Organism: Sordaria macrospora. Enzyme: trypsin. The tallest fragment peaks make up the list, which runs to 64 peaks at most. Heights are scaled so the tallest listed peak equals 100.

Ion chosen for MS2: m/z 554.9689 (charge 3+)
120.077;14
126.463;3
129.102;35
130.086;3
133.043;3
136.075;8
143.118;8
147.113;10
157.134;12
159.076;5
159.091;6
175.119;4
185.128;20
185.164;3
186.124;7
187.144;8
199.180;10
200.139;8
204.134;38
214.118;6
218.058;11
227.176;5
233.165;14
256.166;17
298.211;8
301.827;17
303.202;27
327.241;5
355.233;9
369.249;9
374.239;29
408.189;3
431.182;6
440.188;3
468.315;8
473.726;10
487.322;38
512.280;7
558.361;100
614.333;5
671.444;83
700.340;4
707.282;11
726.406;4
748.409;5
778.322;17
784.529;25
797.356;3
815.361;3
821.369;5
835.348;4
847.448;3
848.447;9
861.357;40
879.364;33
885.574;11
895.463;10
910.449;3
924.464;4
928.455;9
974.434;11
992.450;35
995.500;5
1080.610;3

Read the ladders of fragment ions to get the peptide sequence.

The neutral mass calculated from the precursor m/z 554.9689 and charge 3+ is 1661.885 Da.

y ions: C-terminus first, starting mass water plus a proton (19.018):
y1 147.113: +128.095 = K
y2 204.134: +57.021 = G
y3 303.202: +99.068 = V
y4 374.239: +71.037 = A
y5 487.322: +113.083 = L/I
y6 558.361: +71.039 = A
y7 671.444: +113.083 = L/I
y8 784.529: +113.085 = L/I
y9 885.574: +101.045 = T
From the final y ion to the full peptide (MH+): 777.32 = a gap, left open

b ladder as read from the N-terminus, with a proton (1.007) as the base:
b2 200.139: +199.132 = a gap that may be A + K (this step gives no order)
b ion 707.282: +507.143 = a gap, left open
b ion 778.322: +71.040 = A
b ion 879.364: +101.042 = T
b ion 992.450: +113.086 = L/I

That gives <gap 199.132><gap 507.143>ATLLALAVGK; these steps do not settle the rest. Read L as L or I.

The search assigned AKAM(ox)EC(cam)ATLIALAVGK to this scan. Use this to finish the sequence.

199.132 = AK (calculated 199.132)
507.143 = AM(ox)EC(cam) (calculated 507.146)
Total: 1661.884 Da calculated, 1661.885 Da from the precursor.

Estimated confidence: almost certain
Labelled peaks:
147.11,y1+
204.13,y2+
303.20,y3+
374.24,y4+
487.32,y5+
558.36,y6+
671.44,y7+
784.53,y8+
885.57,y9+
200.14,b2+
707.28,b6+
778.32,b7+
879.36,b8+
440.19,b8++
992.45,b9+
129.10,y1-H2O+
130.09,y1-NH3+
186.12,y2-H2O+
861.36,b8-H2O+
431.18,b8-H2O++
928.46,b9-CH4SO+
974.43,b9-H2O+
157.13,IA-CO internal
185.13,IA internal
199.18,LI-CO internal
227.18,LI internal
256.17,ALA internal
298.21,LIA internal
355.23,ALAV internal
369.25,IALA internal
133.04,imm(C(cam))